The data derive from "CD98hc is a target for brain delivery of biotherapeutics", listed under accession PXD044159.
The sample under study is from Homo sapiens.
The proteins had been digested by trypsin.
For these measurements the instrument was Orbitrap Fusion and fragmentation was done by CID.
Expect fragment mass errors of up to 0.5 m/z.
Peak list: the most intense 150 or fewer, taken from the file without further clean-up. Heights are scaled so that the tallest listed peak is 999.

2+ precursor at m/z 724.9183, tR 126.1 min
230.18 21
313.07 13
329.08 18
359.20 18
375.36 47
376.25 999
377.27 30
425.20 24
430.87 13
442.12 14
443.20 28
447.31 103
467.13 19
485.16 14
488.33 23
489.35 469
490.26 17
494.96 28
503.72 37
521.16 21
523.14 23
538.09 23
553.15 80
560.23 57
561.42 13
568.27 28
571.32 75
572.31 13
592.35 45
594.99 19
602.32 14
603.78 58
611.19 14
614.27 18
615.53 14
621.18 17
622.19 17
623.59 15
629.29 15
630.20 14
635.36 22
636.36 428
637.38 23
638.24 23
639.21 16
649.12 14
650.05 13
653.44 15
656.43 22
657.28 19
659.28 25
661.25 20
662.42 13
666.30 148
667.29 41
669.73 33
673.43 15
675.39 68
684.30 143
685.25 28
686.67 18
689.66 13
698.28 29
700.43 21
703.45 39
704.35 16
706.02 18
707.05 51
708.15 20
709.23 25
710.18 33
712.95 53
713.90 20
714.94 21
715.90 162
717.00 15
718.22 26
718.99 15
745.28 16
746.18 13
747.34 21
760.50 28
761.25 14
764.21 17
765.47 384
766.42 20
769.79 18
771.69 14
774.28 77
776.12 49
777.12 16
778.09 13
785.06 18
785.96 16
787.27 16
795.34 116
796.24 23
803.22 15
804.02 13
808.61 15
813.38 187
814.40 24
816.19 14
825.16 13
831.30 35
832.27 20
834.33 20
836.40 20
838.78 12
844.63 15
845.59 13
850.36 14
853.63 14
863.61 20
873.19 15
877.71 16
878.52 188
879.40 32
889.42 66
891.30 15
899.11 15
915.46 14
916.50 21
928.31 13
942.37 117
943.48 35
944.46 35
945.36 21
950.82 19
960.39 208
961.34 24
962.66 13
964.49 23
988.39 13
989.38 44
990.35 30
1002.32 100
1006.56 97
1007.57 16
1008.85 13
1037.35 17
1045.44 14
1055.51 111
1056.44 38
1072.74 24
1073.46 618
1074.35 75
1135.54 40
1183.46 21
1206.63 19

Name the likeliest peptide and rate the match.
ELAEQLEFIK[+229.1629] (very likely)

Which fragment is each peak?
376.25 y1+; 1073.46 b9+; 489.35 y2+; 636.36 y3+; 765.47 y4+; 960.39 b8+; 878.52 y5+; 813.38 b7+; 715.90 prec-H2O++; 666.30 b6-H2O+; 684.30 b6+; 942.37 b8-H2O+; 795.34 b7-H2O+; 1055.51 b9-H2O+; 1006.56 y6+; 553.15 b5-H2O+; 1074.35 b9+ 13C; 571.32 b5+; 603.78 y8++; 1135.54 y7+; 879.40 y5+ 13C; 377.27 y1+ 13C; 568.27 y7++; 685.25 b6+ 13C; 443.20 b4+; 425.20 b4-H2O+; 961.34 b8+ 13C; 814.40 b7+ 13C; 637.38 y3+ 13C; 766.42 y4+ 13C; 490.26 y2+ 13C; 1007.57 y6+ 13C; 572.31 b5+ 13C

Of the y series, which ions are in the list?
y1, y2, y3, y4, y5, y6, y7 and y8.